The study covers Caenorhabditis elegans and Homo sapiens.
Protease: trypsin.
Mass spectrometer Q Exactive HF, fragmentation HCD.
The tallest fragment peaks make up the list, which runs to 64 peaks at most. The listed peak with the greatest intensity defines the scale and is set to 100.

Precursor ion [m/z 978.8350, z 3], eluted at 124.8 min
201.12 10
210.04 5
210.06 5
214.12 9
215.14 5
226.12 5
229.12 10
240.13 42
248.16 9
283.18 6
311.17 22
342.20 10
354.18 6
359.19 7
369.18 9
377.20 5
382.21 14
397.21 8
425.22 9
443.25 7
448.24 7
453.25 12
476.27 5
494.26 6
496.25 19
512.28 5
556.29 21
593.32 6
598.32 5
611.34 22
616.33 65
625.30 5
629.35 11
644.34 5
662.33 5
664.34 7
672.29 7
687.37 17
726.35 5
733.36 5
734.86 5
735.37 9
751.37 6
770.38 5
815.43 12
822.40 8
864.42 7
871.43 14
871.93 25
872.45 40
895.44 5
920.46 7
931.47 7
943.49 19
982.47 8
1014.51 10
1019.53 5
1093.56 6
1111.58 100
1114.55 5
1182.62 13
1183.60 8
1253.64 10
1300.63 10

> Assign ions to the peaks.
248.16 = y2, 377.20 = y3, 448.24 = y4, 616.33 = y6, 687.37 = y7, 815.43 = y9, 872.45 = y10, 943.49 = y11, 1014.51 = y12, 1111.58 = y13, 556.29 = y13 2+, 1182.62 = y14, 1253.64 = y15, 229.12 = b2, 342.20 = b3, 443.25 = b4, 629.35 = b6, 931.47 = b10, 1300.63 = b15, 359.19 = y3-H2O, 598.32 = y6-H2O, 1093.56 = y13-H2O, 512.28 = b5-H2O, 611.34 = b6-H2O, 1114.55 = b13-H2O, 201.12 = a2, 214.12 = internal AAA, 215.14 = internal IT, 226.12 = internal GPA, 240.13 = internal APA, 311.17 = internal APAA, 354.18 = internal PAAGG, 369.18 = internal PAAE, 382.21 = internal PAAAA, 425.22 = internal PAAGGA, 453.25 = internal PAAAAA

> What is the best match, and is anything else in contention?
- N(deam)LITSVSSGAGSGPAPAAAAAAPAAGGAAPAAETK - 98%